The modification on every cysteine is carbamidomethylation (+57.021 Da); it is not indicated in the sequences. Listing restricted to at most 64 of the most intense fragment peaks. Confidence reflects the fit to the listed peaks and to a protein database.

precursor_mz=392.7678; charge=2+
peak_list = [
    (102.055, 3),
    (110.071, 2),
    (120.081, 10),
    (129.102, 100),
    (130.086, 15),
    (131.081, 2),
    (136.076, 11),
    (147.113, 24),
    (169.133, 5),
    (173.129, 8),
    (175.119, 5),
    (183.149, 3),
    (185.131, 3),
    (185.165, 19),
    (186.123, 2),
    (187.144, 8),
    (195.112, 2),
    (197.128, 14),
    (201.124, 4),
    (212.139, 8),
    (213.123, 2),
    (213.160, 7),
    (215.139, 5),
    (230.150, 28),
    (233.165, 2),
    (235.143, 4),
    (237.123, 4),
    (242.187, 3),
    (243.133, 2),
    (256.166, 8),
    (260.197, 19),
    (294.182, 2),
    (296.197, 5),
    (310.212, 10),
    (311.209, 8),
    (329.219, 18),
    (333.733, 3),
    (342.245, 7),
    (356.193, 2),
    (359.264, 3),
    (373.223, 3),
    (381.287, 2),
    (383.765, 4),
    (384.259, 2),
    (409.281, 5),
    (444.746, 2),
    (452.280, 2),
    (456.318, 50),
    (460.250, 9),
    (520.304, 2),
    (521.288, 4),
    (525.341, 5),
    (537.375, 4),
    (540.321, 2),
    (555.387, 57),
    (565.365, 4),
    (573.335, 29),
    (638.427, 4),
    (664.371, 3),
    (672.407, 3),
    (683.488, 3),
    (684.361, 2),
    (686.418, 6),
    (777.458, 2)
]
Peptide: TKVPVLK (99%)
Modified residues: none | Calculated monoisotopic mass: 783.5218 Da | Intensity explained: 71% | From protein: Small ribosomal subunit protein uS5 (rpsE, A0A3E4IQI7) | Observed mass: 783.521 Da
Assigned peaks: y1-H2O at 129.102, y1-NH3 at 130.086, y1 at 147.113, int VP-CO at 169.133, int VL-CO at 185.165, int VP at 197.128, b2-H2O at 212.139, b2-NH3 at 213.123, int VL at 213.160, b2 at 230.150, y2-H2O at 242.187, y2 at 260.197, int VPV at 296.197, int PVL at 310.212, b3-H2O at 311.209, b3 at 329.219, y6-NH3++ at 333.733, y6++ at 342.245, y3 at 359.264, precursor-H2O++ at 383.765, precursor-NH3++ at 384.259, int VPVL at 409.281, y4 at 456.318, b5 at 525.341, y5 at 555.387, b6 at 638.427, y6 at 683.488

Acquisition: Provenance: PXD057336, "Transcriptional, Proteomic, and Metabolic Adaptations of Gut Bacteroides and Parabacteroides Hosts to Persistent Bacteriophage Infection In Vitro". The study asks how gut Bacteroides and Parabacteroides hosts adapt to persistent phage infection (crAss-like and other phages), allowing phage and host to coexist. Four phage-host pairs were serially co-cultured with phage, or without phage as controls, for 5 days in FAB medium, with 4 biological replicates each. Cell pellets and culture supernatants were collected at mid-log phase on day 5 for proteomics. The protein sample was treated with trypsin for digestion. Acquisition: HCD on Orbitrap Exploris 480.